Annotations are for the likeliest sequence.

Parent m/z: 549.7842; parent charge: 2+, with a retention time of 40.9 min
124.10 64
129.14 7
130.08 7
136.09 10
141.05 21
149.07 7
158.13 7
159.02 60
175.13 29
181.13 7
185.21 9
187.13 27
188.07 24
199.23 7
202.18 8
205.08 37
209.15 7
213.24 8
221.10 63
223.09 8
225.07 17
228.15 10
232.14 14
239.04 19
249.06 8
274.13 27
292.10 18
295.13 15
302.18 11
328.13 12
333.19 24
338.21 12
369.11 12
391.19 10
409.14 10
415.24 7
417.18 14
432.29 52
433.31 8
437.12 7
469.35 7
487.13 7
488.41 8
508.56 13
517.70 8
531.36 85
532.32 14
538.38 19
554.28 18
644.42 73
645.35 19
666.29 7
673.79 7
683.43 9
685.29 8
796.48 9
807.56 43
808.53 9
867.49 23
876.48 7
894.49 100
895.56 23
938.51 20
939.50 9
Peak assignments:
y1 +R	175.13
y2 +G	232.14
y3 +T	333.19
y4 +V	432.29
y5 +V	531.36
y6 +L	644.42
y7 +Y	807.56
y8 +S	894.49
b2 +GM(+15.99)	205.08
b3 +S	292.10
b8	867.49
y1-17	158.13
y4-17	415.24
y8-18	876.48
b2-18	187.13
b3-18	274.13
b4-18	437.12
imm. Y	136.09
y4 iso1	433.31
y5 iso1	532.32
y6 iso1	645.35
y7 iso1	808.53
y8 iso1	895.56
What it could be:
1. GM(+15.99)SYLVVTGR (0.99)
PTMs: oxidation on M2
Chemical formula: C47H79N13O15S
Calculated monoisotopic mass: 1097.5539 Da
Mass error: -0.1 ppm
Matched intensity: 52%
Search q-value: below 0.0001
Protein's organism: Mycolicibacterium smegmatis
Residues the ladder does not order: G1-M2

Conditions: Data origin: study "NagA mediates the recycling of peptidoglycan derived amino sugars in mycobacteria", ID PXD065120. Material from Mycolicibacterium smegmatis was analysed. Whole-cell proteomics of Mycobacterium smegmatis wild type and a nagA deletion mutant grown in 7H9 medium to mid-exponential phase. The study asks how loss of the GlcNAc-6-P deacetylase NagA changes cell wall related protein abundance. Conditions of this sample: material: whole cells; medium: Middlebrook 7H9; time: mid-exponential phase (OD600 0.8); genotype: nagA deletion mutant. Proteins were proteolysed with trypsin. Instrument | Orbitrap Fusion. Fragment tolerance: 0.5 m/z.